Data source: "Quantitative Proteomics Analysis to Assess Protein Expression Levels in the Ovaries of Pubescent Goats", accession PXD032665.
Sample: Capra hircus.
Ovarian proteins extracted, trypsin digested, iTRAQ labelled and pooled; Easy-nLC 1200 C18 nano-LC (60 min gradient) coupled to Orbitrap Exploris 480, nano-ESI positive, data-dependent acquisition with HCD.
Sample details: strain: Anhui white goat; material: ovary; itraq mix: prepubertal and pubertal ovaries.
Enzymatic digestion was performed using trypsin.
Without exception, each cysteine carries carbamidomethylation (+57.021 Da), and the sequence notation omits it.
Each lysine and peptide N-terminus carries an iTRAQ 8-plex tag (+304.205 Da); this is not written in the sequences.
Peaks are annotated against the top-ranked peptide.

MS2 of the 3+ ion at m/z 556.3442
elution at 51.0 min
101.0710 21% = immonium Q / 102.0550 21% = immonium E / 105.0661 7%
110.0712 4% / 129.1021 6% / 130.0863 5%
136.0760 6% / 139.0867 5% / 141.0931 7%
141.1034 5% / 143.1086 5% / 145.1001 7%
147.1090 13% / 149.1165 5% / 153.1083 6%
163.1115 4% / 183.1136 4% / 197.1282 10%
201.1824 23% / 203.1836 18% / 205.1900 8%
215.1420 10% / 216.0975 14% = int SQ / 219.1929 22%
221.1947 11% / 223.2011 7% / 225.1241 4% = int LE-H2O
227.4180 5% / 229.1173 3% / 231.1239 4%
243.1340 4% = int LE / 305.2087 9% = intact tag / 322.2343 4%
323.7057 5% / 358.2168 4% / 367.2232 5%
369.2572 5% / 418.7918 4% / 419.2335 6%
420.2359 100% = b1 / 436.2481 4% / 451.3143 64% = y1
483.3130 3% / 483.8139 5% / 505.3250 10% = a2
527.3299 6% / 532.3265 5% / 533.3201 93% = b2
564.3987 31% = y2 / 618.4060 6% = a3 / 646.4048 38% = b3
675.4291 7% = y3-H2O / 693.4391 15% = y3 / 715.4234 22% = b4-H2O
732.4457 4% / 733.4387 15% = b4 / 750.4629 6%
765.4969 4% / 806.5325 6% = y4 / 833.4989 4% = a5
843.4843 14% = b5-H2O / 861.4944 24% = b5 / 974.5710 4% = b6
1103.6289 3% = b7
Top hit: DILSQLEIK (prob. 0.99)
Calculated mass: 1666.0126 Da | Precursor mass error: -1.1 ppm | Matched intensity: 65% | Precursor neutral mass: 1666.011 Da | Order not fixed by the main ion series: none